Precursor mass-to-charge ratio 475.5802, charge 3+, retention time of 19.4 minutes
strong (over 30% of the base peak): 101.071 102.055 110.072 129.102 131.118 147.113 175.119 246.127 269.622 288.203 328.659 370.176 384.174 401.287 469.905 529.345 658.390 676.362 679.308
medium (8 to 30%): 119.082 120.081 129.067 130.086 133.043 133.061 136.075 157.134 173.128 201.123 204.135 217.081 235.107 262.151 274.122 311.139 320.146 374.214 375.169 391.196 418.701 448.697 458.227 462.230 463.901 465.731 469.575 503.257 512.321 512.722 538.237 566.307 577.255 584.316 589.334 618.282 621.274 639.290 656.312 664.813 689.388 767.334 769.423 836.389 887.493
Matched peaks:
175.12: y1 +R
288.20: y2 +I
401.29: y3 +L
529.35: y4 +Q
658.39: y5 +E
887.49: y7 +TQ
538.24: b4
269.62: b4++
639.29: b5 +T
320.15: b5++
384.17: b6++ +Q
448.70: b7++ +E
512.72: b8++ +Q
512.32: y4-NH3
769.42: y6-NH3
621.27: b5-H2O
311.14: b5-H2O++
375.17: b6-H2O++
469.58: precursor-H2O+++
469.91: precursor-NH3+++
217.08: internal-DT
101.07: imm(Q)
102.06: imm(E)
110.07: imm(H)
Top hit: HREDTQEQLIR
Match confidence: confident, 99%
Elemental formula: C58H97N21O21 | Precursor error: +1.4 ppm | Intensity explained: 48% | Backbone bonds with an ion: 7 of 10 | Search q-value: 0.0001 | Protein's organism: Giardia intestinalis | Neutral mass: 1423.719 Da
Probable second peptide in the scan: VSRPGSPEDEAQR (3+, m/z 476.57): y3 374.21, y4 503.26, b6 584.32, y5 618.28

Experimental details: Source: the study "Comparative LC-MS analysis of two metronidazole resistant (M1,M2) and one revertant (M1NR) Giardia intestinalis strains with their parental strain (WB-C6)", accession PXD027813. The sample material stems from Giardia lamblia ATCC 50803. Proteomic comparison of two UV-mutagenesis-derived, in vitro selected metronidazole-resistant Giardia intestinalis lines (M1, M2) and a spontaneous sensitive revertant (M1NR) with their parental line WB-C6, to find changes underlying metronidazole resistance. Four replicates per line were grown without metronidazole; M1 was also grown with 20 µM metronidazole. Sample details: material: trophozoite cells; medium: TYI-S-33; strain: WB-C6; genotype: parental, metronidazole sensitive. Proteins were cut into peptides with trypsin. Note that the data were acquired on Q Exactive Plus with HCD fragmentation.